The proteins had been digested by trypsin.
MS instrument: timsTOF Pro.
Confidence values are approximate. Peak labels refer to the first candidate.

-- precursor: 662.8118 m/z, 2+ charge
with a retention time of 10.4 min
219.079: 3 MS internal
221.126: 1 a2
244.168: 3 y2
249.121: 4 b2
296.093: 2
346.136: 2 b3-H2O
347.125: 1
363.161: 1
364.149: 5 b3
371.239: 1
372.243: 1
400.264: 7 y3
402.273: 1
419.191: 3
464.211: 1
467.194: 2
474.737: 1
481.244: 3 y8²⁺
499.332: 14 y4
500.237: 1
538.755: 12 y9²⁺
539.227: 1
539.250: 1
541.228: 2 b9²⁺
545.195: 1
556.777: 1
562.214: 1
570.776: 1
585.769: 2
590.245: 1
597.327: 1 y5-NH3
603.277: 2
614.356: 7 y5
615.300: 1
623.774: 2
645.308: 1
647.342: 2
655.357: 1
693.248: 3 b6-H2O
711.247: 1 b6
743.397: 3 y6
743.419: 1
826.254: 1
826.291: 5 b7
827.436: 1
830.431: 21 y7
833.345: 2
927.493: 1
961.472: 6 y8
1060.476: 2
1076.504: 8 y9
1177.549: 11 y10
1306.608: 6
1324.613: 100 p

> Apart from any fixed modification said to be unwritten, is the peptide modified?
No modifications to list.

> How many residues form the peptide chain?
11 residues.

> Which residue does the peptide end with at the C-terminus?
That is lysine (K).

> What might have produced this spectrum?
- FTDMSEDVRPK	99%

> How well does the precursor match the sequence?
m/z (calc) = 662.8137; error = -2.9 ppm.

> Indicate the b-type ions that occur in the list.
b2, b3, b6, b7 and b9.